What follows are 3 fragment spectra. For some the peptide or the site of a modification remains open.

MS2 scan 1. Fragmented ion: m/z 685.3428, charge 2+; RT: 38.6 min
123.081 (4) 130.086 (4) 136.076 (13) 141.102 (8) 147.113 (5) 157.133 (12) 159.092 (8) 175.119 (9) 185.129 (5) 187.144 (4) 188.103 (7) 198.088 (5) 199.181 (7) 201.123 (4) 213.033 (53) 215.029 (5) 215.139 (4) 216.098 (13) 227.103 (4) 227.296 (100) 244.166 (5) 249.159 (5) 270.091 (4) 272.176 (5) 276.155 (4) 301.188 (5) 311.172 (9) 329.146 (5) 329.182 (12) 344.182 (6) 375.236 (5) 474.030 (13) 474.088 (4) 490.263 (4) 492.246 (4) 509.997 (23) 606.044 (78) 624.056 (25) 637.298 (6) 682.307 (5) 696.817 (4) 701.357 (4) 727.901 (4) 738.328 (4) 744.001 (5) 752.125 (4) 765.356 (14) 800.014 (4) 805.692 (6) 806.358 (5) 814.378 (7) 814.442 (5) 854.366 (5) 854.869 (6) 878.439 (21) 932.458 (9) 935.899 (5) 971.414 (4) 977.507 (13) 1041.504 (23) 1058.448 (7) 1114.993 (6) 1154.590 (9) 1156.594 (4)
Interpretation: NTLYLQM(+15.99)N(+0.98)SLR - high, 99%
Formula: C58H96N16O20S | Precursor mass error: +0.2 ppm | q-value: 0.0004
Peak assignments:
- y8, 1041.504
- y7, 878.439
- y6, 765.356
- Imm-Y, 136.076
- b2, 216.098
- y8-CH4SO, 977.507
- b3, 329.182
- b3-H2O, 311.172
- y9, 1154.590
- y1, 175.119
- a2, 188.103
- y5, 637.298
- b2-H2O, 198.088
- y3, 375.236
- a3, 301.188
- y7-CH4SO, 814.442
- y6-CH4SO, 701.357
- y4, 490.263
- b4, 492.246

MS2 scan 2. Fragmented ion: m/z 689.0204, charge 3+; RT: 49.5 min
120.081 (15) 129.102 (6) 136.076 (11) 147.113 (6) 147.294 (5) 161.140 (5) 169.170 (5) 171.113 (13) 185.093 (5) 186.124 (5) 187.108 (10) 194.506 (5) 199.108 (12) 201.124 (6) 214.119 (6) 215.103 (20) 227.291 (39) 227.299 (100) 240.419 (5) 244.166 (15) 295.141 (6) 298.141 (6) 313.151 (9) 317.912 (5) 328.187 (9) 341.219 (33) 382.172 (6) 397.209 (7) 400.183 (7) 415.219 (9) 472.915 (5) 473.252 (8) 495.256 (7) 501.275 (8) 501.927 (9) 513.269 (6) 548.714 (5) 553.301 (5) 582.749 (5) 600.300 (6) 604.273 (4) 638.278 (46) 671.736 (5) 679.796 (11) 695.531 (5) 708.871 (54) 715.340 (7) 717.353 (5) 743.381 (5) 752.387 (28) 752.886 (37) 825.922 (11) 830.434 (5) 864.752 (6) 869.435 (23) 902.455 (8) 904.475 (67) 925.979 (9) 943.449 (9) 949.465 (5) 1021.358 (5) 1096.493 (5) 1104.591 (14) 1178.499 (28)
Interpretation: VDLSFSPSQSLP(+15.99)ASHAHLR - very low, 35%
Peak assignments:
- y8, 904.475
- y13++, 708.871
- y14++ isotope, 752.886
- y14++, 752.387
- y16++, 869.435
- b2, 215.103
- Imm-F, 120.081
- y10, 1104.591
- y15++, 825.922
- a2, 187.108
- b9-H2O, 943.449
- b3, 328.187
- b4, 415.219
- y17++, 925.979
- PSQ internal, 313.151
- b4-H2O, 397.209
- SPSQ internal, 400.183
- PSQSL internal, 513.269
- PSQ-H2O internal, 295.141
- y14-H2O++, 743.381

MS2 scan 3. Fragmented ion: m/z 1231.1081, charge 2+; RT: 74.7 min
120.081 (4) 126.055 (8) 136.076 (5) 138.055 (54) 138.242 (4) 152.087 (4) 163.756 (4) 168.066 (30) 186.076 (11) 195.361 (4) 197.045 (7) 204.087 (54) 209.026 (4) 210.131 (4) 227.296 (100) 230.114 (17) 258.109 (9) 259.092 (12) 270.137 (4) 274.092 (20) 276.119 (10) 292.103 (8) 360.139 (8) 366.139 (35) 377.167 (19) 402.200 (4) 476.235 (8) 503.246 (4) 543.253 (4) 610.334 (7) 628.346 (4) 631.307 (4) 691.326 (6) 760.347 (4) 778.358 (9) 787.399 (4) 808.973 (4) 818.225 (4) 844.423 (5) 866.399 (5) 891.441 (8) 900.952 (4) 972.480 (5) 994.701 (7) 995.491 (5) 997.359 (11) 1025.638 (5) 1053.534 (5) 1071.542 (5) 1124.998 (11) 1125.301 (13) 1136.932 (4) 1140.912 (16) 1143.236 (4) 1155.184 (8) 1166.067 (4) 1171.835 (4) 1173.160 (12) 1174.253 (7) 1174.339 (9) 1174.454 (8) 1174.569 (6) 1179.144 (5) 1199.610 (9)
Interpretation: WVQTLSEQVQEELLSSQVTQE - high, 99%
Formula: C106H169N27O40 | Precursor mass error: -0.1 ppm | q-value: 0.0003 | Cleavage: one end was not made by the enzyme
Peak assignments:
- y3, 377.167
- y2-NH3, 259.092
- y2, 276.119
- y7, 778.358
- b10, 1199.610
- y2-H2O, 258.109
- y8, 891.441
- y3-NH3, 360.139
- y4, 476.235
- b5-H2O, 610.334
- y6, 691.326
- b8, 972.480
- b9, 1071.542
- b7, 844.423
- b9-H2O, 1053.534
- y7-H2O, 760.347
- b5, 628.346

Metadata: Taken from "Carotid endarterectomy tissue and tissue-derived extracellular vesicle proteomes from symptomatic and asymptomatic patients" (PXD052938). organism=Homo sapiens. Carotid endarterectomy specimens from symptomatic and asymptomatic patients were dissected into the maximally diseased plaque zone and adjacent marginal zones. Extracellular vesicles were isolated from each region and profiled by label-free proteomics alongside a subset of intact tissues. The aim is to see how the plaque vesicle proteome differs by symptom status and tissue region. Tissue was pulverised and extracted in RIPA buffer. EVs were isolated by collagenase digestion, size exclusion chromatography and density gradient ultracentrifugation. Digestion used the PreOmics iST kit (Lys-C/trypsin). Label-free LC-MS/MS was run on an Orbitrap Exploris 480. For digestion, trypsin was used. Instrument and fragmentation method: Orbitrap Exploris 480, HCD.